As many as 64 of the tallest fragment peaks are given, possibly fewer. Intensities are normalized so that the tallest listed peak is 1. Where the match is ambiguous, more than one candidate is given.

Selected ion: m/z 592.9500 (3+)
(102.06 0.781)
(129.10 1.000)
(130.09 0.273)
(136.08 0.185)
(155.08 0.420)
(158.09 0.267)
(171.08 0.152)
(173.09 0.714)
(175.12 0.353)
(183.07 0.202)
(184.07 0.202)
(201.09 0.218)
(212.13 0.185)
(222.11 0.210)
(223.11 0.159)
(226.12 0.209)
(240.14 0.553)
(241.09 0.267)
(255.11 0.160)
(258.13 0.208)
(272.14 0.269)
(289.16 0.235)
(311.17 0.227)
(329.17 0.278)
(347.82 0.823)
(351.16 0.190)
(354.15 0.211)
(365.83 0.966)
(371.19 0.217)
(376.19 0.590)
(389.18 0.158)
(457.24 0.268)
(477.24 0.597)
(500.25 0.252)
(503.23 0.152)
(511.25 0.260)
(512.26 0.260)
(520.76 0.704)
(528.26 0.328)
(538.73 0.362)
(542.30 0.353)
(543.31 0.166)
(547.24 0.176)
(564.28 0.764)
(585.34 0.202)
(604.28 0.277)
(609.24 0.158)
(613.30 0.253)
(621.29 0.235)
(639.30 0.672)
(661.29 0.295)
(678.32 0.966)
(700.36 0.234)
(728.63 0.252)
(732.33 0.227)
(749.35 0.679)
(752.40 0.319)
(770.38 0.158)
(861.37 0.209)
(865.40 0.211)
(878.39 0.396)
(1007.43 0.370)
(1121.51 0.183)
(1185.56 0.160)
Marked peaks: [(158.09, "y1-NH3"), (173.09, "a2"), (183.07, "b2-H2O"), (201.09, "b2"), (272.14, "y2-NH3"), (289.16, "y2"), (371.19, "internal QIE"), (376.19, "y3"), (457.24, "internal AEKQ"), (477.24, "y4"), (511.25, "b5-H2O"), (547.24, "y5-NH3"), (564.28, "y5"), (639.30, "b6-H2O"), (661.29, "y6-NH3"), (678.32, "y6"), (732.33, "y7-NH3"), (749.35, "y7"), (752.40, "b7-H2O"), (861.37, "y8-NH3"), (878.39, "y8"), (1007.43, "y9")]
Candidate sequences:
* EAAEKQIEEANSTSNR, secure, 99%
Mods: none | Share of listed intensity explained: 41% | Protein: Cell wall synthesis protein Wag31 (Cgl2150, Q8NNN8) | Organism: Corynebacterium glutamicum | Residues whose order the peaks leave open: E1-A2, A3-I7, N15-R16

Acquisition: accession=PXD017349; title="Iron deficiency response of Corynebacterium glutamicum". The analysed material came from Corynebacterium glutamicum ATCC 13032. The study examines how the soil bacterium Corynebacterium glutamicum adjusts its proteome to iron limitation during growth in glucose minimal medium. Wild-type cells were grown with regular (36 µM) or low (1 µM) iron in biological triplicates, with technical replicates, and harvested in late exponential phase. They were analysed by shotgun nanoLC-MS/MS and SWATH-MS quantification. Sample details: strain: ATCC 13032; genotype: wild type; material: cells; medium: glucose minimal medium; time: late exponential phase; treatment: regular iron; dose: 36 µM iron. Proteins were proteolysed with trypsin. Which instrument? TripleTOF 6600.